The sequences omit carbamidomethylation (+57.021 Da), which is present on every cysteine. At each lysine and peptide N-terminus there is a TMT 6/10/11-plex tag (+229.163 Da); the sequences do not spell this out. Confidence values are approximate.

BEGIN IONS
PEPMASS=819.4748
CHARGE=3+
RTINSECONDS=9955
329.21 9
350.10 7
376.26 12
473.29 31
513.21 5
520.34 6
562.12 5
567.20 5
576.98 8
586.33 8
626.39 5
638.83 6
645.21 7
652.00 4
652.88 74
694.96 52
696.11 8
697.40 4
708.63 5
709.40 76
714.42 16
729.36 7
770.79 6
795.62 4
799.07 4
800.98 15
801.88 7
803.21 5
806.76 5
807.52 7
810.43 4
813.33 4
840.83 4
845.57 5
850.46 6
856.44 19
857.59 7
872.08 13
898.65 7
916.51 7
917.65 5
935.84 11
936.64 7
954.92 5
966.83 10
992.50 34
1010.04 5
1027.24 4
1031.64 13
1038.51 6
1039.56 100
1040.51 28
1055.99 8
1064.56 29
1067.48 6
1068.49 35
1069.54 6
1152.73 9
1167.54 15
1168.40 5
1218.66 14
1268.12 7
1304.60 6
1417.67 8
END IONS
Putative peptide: VPEMAVPDVHLPEVQLPK
Certainty: 99%
Theoretical neutral mass: 2455.3914 Da | Precursor error: +4.5 ppm | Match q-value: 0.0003 | Protein: Periaxin (PRX, Q9BXM0) | Taxon: Homo sapiens | Precursor neutral mass: 2455.403 Da
Assignments: y1+ = 376.26; y2+ = 473.29; y3+ = 586.33; y4+ = 714.42; y7+ = 1039.56; y7++ = 520.34; y8+ = 1152.73; y8++ = 576.98; y10++ = 694.96; y12++ = 800.98; y13++ = 850.46; y17++ = 1064.56; b1+ = 329.21; b6+ = 856.44; b8+ = 1068.49; b9+ = 1167.54; b10+ = 1304.60; b10++ = 652.88; b11+ = 1417.67; b11++ = 709.40; b14++ = 872.08; b15++ = 935.84; b16++ = 992.50; y4-NH3+ = 697.40; a5+ = 729.36; b6+ 13C = 857.59; y7+ 13C = 1040.51; b8+ 13C = 1069.54; b9+ 13C = 1168.40

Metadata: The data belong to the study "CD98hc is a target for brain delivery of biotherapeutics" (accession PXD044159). Material from Homo sapiens was analysed. The enzyme used for digestion was trypsin. The fragmentation method was CID, and the measurements were made on Orbitrap Fusion. Low-resolution MS/MS; allow 0.5 m/z on fragment masses.